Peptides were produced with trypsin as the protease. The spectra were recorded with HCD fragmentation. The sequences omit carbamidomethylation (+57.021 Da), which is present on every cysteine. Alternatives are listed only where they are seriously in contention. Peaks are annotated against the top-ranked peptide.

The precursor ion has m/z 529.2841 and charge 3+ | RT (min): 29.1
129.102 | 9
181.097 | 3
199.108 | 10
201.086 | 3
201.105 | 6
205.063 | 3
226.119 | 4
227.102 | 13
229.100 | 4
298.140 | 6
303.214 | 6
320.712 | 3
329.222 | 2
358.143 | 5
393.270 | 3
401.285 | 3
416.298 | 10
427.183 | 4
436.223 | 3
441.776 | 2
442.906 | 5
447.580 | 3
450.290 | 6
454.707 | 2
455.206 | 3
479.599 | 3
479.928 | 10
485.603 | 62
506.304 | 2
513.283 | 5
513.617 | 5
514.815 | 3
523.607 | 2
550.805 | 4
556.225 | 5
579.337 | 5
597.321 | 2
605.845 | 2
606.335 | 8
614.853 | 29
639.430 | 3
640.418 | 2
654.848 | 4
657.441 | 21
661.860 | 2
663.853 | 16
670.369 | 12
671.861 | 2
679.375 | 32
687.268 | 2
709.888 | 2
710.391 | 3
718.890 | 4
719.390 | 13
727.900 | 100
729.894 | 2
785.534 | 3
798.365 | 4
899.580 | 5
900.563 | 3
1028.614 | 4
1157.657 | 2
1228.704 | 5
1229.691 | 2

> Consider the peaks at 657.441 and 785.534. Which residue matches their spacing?
The spacing comes out at 128.093. That corresponds to lysine (K), residue mass 128.095.

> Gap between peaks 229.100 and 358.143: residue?
The gap comes to 129.043. The residue that fits is glutamate (E), residue mass 129.043.

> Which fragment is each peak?
303.214 = y2, 416.298 = y3, 657.441 = y5, 329.222 = y5++, 785.534 = y6, 393.270 = y6++, 899.580 = y7, 450.290 = y7++, 1028.614 = y8, 514.815 = y8++, 1157.657 = y9, 579.337 = y9++, 1228.704 = y10, 614.853 = y10++, 679.375 = y11++, 727.900 = y12++, 485.603 = y12+++, 229.100 = b2, 358.143 = b3, 687.268 = b6, 129.102 = y1-H2O, 640.418 = y5-NH3, 320.712 = y5-NH3++, 441.776 = y7-NH3++, 506.304 = y8-NH3++, 605.845 = y10-H2O++, 606.335 = y10-NH3++, 670.369 = y11-H2O++, 718.890 = y12-H2O++, 719.390 = y12-NH3++, 201.105 = a2, 523.607 = prec-NH3+++, 199.108 = int. PE-CO, 201.086 = int. EA, 227.102 = int. PE, 298.140 = int. PEA, 427.183 = int. PEAE, 556.225 = int. PEAEE

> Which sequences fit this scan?
- MPEAEENKQIIRK | 99%